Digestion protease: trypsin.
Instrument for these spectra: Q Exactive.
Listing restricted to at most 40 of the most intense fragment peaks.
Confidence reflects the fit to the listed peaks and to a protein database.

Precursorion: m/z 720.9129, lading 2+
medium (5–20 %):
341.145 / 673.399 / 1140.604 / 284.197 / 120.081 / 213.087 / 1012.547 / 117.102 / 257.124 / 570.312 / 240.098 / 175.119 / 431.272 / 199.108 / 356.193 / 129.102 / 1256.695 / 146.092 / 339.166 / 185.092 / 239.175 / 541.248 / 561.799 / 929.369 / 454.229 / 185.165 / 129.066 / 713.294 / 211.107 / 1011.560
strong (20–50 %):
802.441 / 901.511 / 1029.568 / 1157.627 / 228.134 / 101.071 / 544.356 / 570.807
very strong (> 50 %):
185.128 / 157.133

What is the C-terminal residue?
Residue: lysine (K).

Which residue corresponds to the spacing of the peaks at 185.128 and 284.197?
Subtraction gives 99.069, which matches the residue mass of valine (V) (99.068).

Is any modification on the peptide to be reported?
No reportable modification.

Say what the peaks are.
- y_3 +RQK, 431.272
- y_4 +L, 544.356
- y_5 +E, 673.399
- y_6 +E, 802.441
- y_7 +V, 901.511
- y_8 +Q, 1029.568
- y_9 +Q, 1157.627
- y_10 +V, 1256.695
- b_2 +AL, 185.128
- b_3 +V, 284.197
- y_1-H2O, 129.102
- y_8-H2O, 1011.560
- y_8-NH3, 1012.547
- y_9-NH3, 1140.604
- y_9-H2O²⁺, 570.312
- y_9-NH3²⁺, 570.807
- a_2, 157.133
- int VQ, 228.134
- int QQ, 257.124
- int VQQ, 356.193
- immonium Q, 101.071

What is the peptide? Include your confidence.
  ALVQQVEELRQK [99%]